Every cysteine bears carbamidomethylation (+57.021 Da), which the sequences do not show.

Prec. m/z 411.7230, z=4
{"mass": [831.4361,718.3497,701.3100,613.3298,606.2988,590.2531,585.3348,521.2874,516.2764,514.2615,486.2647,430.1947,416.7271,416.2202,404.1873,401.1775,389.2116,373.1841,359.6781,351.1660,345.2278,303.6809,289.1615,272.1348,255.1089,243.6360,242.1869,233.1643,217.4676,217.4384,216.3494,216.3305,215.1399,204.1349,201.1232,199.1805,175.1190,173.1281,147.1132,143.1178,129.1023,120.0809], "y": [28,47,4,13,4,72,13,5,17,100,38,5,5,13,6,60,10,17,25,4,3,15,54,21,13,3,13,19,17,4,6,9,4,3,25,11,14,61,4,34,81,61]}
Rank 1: DRELVSIIKGEDNR
How sure: secure
Elemental formula: C68H118N22O25 | Calculated mass: 1642.8638 Da | Precursor error: -0.6 ppm | Intensity explained: 69% | Bond coverage: 10 of 13 | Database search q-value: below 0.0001 | Protein match: Phospho-2-dehydro-3-deoxyheptonate aldolase (IGS65_009265, A0AAX1K3C3) | Location: 33-46 | Taxon: Streptococcus mutans | Precursor neutral mass: 1642.863 Da | Residues whose order the peaks leave open: D1-R2, S6-I7, G10-E11
Ion assignments:
173.1281  int(SI-CO)
175.1190  y1
201.1232  int(SI)
242.1869  int(IK)
255.1089  b2-NH3
272.1348  b2
289.1615  y2
351.1660  y6-NH3++
359.6781  y6++
373.1841  a3
401.1775  b3
404.1873  y3
416.2202  y7++
430.1947  int(KGED)
486.2647  a4
514.2615  b4
516.2764  y9++
585.3348  a5
590.2531  y5
613.3298  b5
718.3497  y6
831.4361  y7

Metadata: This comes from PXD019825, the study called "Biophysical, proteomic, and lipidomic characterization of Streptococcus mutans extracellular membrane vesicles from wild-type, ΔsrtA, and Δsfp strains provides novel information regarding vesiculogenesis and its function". Origin (species): Streptococcus mutans serotype C. Experimental condition: material: cytoplasmic membrane; medium: Terleckyj defined medium; genotype: wild type. Proteins were cut into peptides with trypsin. Source instrument: Q Exactive HF.